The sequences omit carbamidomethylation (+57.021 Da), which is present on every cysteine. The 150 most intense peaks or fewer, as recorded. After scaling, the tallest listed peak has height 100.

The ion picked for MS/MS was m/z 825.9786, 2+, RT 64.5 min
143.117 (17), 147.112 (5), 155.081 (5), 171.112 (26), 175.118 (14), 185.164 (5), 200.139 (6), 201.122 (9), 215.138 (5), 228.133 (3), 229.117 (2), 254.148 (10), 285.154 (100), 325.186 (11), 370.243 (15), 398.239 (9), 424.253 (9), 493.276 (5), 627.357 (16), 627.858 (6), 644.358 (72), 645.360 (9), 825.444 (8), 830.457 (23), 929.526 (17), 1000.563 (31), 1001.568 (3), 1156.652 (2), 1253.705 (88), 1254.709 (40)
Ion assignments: y1 +K = 147.112, y6 = 644.358, y8 +SV = 830.457, y9 +V = 929.526, y10 +A = 1000.563, y12 +GV = 1156.652, y13 +P = 1253.705, y13++ = 627.357, b2 +GL = 171.112, b3 +N = 285.154, b4 +L = 398.239, a2 = 143.117, a4 = 370.243, internal PG = 155.081, internal LN-CO = 200.139, internal LS = 201.122, internal LN = 228.133, internal PGV = 254.148, internal NLP = 325.186, internal PGVAV = 424.253, y13++ iso1 = 627.858, y6 iso1 = 645.360, y10 iso1 = 1001.568, y13 iso1 = 1254.709
Proposed sequence: GLNLPGVAVSVPALSEK
Confidence: 50%
Could also be: GINLPGVAVSVPALSEK, 50%
Measured neutral mass: 1649.943 Da

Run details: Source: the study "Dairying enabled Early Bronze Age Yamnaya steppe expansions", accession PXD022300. Sample details: organism: Homo sapiens; material: dental calculus (ancient). Proteins were proteolysed with trypsin. Run on Q Exactive HF.